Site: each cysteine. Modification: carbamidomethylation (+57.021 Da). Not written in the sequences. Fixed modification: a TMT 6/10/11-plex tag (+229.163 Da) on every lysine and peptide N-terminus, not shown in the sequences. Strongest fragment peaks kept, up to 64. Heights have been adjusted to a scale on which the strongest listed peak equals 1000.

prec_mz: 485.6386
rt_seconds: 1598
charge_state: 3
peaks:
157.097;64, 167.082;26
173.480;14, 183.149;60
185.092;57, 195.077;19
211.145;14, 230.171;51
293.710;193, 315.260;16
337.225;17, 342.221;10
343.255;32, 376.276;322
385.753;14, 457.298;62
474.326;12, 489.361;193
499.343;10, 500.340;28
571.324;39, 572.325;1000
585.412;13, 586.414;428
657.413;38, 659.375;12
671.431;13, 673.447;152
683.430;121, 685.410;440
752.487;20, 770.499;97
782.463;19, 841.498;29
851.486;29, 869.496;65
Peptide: LNDLPSPIK [99%]
Chemical formula: C61[13C]8H117N13[15N]2O18 | Error: +2.0 ppm | Share of listed intensity explained: 92% | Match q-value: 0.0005 | Source protein: Hydroxyproline-rich cell wall protein (CHLRE_16g693500v5, A0A2K3CSG2) | Location: 154-162 | Observed mass: 1453.894 Da | Stretches of unproven order: none
Assignments: 157.10 -> int. PS-CO, 167.08 -> int. PS-H2O, 183.15 -> int. LP-CO, 185.09 -> int. PS, 211.15 -> int. LP, 230.17 -> whole tag, 293.71 -> y(3)^2, 315.26 -> a(1), 337.23 -> y(4)^2, 343.26 -> b(1), 376.28 -> y(1), 385.75 -> y(5)^2, 457.30 -> b(2), 489.36 -> y(2), 572.33 -> b(3), 586.41 -> y(3), 657.41 -> a(4), 673.45 -> y(4), 685.41 -> b(4), 752.49 -> y(5)-H2O, 770.50 -> y(5), 782.46 -> b(5), 841.50 -> a(6), 851.49 -> b(6)-H2O, 869.50 -> b(6)

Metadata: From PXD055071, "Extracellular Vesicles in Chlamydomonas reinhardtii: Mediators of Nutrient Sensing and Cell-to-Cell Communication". Source species: Chlamydomonas reinhardtii. Recorded for this sample: material: extracellular vesicles from culture medium. Digestion enzyme: trypsin. Acquisition details: instrument Orbitrap Fusion, fragmentation HCD.